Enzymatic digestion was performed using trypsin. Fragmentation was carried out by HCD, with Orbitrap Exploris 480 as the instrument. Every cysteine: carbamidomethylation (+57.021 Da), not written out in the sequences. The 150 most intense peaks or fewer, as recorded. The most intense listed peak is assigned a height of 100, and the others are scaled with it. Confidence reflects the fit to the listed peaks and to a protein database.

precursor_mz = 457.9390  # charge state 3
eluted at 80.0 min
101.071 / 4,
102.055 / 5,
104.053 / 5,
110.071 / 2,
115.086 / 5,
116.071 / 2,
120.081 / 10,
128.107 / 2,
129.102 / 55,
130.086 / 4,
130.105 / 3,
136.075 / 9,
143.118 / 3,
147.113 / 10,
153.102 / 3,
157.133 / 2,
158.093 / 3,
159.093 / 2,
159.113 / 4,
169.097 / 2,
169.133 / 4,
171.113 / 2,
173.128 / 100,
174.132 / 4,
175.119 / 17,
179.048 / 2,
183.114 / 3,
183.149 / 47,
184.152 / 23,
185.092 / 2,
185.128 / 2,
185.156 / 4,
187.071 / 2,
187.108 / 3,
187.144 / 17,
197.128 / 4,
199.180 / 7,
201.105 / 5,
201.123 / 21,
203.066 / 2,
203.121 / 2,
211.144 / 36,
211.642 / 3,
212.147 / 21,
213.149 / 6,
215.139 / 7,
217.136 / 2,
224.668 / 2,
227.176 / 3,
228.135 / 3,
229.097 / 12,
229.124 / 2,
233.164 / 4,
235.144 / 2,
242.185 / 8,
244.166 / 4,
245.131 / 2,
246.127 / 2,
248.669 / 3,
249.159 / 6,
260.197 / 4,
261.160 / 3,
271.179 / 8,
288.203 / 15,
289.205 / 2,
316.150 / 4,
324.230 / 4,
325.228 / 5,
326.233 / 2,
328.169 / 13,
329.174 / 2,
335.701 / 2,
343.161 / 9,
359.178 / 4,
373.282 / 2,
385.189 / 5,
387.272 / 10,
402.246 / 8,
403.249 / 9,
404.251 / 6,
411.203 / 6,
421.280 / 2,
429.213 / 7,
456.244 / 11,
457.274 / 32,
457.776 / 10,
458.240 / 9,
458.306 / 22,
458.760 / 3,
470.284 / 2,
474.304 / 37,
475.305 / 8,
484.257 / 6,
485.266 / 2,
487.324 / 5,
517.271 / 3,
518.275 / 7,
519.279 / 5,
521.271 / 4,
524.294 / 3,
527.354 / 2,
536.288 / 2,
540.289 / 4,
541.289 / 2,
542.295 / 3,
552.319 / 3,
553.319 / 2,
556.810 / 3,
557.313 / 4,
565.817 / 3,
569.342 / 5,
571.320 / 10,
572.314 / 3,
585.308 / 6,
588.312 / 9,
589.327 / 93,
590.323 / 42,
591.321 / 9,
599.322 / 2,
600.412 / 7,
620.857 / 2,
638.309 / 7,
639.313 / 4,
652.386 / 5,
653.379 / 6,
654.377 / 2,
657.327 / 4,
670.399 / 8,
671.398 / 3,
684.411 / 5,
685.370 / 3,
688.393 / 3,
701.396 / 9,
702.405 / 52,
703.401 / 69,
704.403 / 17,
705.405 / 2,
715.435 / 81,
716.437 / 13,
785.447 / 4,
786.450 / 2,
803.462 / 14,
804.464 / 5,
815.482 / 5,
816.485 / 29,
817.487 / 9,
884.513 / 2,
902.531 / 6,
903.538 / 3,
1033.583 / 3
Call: LKPMVTLDSVLR
Estimated probability: 99%
Modified residues: none
Chemical formula: C61H110N16O17S
Theoretical neutral mass: 1370.7956 Da
Error: -0.3 ppm
Cleavages seen: 10 of 11
Neutral mass: 1370.795 Da
Matched peaks: 175.119 [y1] | 288.203 [y2] | 387.272 [y3] | 474.304 [y4] | 589.327 [y5] | 702.405 [y6] | 803.462 [y7] | 902.531 [y8] | 1033.583 [y9] | 565.817 [y10²⁺] | 242.185 [b2] | 470.284 [b4] | 569.342 [b5] | 670.399 [b6] | 335.701 [b6²⁺] | 158.093 [y1-NH3] | 271.179 [y2-NH3] | 571.320 [y5-H2O] | 572.314 [y5-NH3] | 684.411 [y6-H2O] | 785.447 [y7-H2O] | 884.513 [y8-H2O] | 556.810 [y10-H2O²⁺] | 557.313 [y10-NH3²⁺] | 620.857 [y11-H2O²⁺] | 552.319 [b5-NH3] | 652.386 [b6-H2O] | 653.379 [b6-NH3] | 316.150 [internal-LDS] | 328.169 [internal-PMV] | 429.213 [internal-PMVT] | 657.327 [internal-PMVTLD] | 104.053 [immonium M] | 289.205 [y2 M+1] | 329.174 [internal-PMV M+1] | 475.305 [y4 M+1] | 553.319 [b5-NH3 M+1] | 654.377 [b6-NH3 M+1] | 671.398 [b6 M+1] | 786.450 [y7-H2O M+1] | 804.464 [y7 M+1] | 903.538 [y8 M+1]